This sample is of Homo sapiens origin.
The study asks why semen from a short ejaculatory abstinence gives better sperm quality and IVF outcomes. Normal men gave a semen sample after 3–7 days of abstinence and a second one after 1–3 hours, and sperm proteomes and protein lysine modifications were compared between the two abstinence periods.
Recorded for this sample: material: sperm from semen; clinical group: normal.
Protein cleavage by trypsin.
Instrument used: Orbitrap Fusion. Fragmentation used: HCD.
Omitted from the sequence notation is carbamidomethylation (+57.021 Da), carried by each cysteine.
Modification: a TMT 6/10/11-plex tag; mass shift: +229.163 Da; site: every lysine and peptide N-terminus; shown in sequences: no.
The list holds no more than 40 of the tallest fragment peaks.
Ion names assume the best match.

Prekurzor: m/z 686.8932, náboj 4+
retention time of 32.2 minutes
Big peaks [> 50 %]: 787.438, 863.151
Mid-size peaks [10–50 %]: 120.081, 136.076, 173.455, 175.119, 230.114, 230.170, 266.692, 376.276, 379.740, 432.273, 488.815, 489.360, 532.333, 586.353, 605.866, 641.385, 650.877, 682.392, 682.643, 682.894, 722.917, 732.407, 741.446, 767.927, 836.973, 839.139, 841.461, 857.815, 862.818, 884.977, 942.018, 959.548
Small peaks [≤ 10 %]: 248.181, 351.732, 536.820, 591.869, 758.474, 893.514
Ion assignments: 175.12 = y1 | 266.69 = y2++ | 758.47 = y4 | 379.74 = y4++ | 959.55 = y6 | 536.82 = y7++ | 586.35 = y8++ | 650.88 = y9++ | 732.41 = y10++ | 767.93 = y11++ | 841.46 = y12++ | 884.98 = y13++ | 432.27 = b3++ | 488.82 = b4++ | 532.33 = b5++ | 605.87 = b6++ | 641.39 = b7++ | 722.92 = b8++ | 787.44 = b9++ | 836.97 = b10++ | 893.51 = b11++ | 741.45 = y4-NH3 | 682.39 = prec-H2O++++ | 682.64 = prec-NH3++++ | 120.08 = imm(F) | 136.08 = imm(Y) | 230.17 = cleaved tag | 682.89 = prec-NH3++++ isotope
Ranking: {"FKEISFAYEVLSNPEKR": "99%"}
Modified residues: only the fixed ones
Theoretical neutral mass: 2743.5517 Da
Bond coverage: 12 of 16
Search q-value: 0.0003
Residues whose order the peaks leave open: F1-E3, S12-N13, P14-E15